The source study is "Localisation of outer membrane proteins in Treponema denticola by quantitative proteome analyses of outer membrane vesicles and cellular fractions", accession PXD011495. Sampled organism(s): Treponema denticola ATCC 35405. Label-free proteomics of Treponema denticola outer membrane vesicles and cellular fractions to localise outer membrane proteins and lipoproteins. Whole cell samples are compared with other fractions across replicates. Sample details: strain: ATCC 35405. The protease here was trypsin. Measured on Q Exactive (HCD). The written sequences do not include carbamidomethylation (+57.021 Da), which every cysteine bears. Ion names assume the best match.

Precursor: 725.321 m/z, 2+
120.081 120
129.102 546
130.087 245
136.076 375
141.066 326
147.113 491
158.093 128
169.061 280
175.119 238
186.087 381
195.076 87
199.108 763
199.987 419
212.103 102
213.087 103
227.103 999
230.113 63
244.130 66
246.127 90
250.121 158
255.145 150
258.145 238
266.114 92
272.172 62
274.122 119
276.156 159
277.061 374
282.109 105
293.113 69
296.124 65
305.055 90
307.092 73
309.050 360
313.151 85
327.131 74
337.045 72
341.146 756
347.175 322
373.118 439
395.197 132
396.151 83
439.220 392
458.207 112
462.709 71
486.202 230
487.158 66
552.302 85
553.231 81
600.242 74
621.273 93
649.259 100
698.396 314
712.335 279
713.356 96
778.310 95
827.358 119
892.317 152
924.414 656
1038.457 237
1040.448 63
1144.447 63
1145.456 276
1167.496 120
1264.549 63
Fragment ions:
129.10: y1-18
130.09: y1-17
136.08: imm. Y
147.11: y1
158.09: a2
169.06: b2-17
186.09: b2
255.15: a3
258.15: y2-18
266.11: b3-17
276.16: y2
327.13: internal NPD
341.15: internal NPE
373.12: internal PDC
439.22: y3
462.71: y7(2+)
486.20: internal PDCI
487.16: internal NPDC
552.30: y4
712.34: y5
778.31: internal PDCIYE
827.36: y6
924.41: y7
1038.46: y8
1167.50: y9
1264.55: y10
Call: ANPENPDCIYEK
Confidence in the match: 0.99
Mods: only the fixed ones
Formula: C61H92N16O23S
Calculated monoisotopic mass: 1448.6242 Da
Cleavages seen: 10 of 11
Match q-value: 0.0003
Source protein: Uncharacterized protein (TDE_2565, Q73K00)
Position in protein: 34-45
Neutral mass: 1448.627 Da
Residues whose order the peaks leave open: A1-N2